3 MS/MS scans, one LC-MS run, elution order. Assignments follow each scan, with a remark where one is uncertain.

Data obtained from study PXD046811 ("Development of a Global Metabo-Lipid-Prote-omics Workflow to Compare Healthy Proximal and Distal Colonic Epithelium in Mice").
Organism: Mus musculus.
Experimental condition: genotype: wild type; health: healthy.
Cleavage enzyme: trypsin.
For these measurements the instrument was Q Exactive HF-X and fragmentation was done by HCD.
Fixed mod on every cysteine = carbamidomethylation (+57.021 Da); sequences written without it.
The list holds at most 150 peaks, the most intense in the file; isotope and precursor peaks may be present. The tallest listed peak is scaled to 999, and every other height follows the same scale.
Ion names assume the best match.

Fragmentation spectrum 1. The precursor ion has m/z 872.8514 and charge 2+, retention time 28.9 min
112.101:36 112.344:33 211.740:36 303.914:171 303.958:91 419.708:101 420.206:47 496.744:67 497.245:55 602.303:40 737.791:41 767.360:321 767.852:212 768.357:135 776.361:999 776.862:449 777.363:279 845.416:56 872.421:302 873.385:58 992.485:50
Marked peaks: nothing assigned
Shortlist: unidentified

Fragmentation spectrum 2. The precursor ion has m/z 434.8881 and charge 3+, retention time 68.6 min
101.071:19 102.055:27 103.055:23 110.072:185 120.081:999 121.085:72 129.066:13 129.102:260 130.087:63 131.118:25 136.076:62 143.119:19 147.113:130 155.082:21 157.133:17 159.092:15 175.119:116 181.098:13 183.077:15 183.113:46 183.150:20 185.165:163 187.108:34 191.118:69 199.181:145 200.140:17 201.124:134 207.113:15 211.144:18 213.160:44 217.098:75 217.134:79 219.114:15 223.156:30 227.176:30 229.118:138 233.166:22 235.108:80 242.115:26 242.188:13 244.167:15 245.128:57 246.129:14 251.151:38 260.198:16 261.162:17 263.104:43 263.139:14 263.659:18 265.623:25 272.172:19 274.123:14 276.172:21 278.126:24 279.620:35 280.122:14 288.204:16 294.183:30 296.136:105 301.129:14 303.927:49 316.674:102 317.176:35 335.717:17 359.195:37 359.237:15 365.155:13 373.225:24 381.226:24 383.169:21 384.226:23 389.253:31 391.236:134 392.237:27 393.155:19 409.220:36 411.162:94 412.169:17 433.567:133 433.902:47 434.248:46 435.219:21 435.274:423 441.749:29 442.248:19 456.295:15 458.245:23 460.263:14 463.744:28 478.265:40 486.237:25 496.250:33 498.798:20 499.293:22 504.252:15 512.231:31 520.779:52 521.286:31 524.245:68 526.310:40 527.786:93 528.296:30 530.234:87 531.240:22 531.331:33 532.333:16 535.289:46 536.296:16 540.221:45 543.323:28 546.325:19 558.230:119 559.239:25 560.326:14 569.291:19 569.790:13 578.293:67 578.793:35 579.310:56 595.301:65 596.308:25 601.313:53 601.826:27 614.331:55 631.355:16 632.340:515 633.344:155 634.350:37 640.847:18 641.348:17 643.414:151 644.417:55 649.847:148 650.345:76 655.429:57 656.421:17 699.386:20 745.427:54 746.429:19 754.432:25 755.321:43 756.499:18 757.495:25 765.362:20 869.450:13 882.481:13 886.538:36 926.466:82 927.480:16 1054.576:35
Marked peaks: nothing assigned
Shortlist: unassigned

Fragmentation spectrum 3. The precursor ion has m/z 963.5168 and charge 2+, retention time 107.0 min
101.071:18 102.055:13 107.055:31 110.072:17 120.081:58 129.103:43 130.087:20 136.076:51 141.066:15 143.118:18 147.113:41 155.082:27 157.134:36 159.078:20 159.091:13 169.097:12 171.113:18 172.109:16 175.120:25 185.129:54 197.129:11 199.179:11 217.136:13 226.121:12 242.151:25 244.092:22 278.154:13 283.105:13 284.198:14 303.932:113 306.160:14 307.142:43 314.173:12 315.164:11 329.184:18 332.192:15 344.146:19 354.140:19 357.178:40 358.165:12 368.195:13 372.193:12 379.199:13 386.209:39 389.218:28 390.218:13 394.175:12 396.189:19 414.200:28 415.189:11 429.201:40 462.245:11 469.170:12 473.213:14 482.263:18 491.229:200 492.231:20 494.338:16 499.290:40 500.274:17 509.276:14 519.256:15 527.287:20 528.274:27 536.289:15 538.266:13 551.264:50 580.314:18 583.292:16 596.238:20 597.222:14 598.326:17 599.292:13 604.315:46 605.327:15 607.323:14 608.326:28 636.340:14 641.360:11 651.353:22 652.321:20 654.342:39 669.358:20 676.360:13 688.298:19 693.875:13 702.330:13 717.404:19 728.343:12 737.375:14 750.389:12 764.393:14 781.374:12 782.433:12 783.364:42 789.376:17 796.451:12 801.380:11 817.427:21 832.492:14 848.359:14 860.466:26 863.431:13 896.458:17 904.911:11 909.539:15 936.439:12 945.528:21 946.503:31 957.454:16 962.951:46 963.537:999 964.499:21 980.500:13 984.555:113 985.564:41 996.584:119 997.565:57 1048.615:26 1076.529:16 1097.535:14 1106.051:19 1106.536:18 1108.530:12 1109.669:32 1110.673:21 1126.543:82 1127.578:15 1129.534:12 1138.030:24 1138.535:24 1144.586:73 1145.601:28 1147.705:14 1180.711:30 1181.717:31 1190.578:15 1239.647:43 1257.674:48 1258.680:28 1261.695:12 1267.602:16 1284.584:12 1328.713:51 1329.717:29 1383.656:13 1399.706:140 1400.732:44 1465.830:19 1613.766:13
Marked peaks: nothing assigned
Shortlist: no confident match
Some peaks fit a peptide that may have been co-isolated: ALEDVCIETIEAGFMTK, 2+, precursor 963.96. Ions: 147.113 y1; 185.129 b2; 314.173 b3; 379.199 y3; 429.201 b4; 583.292 y5; 688.298 b6; 801.380 b7; 896.458 y8; 1126.543 y10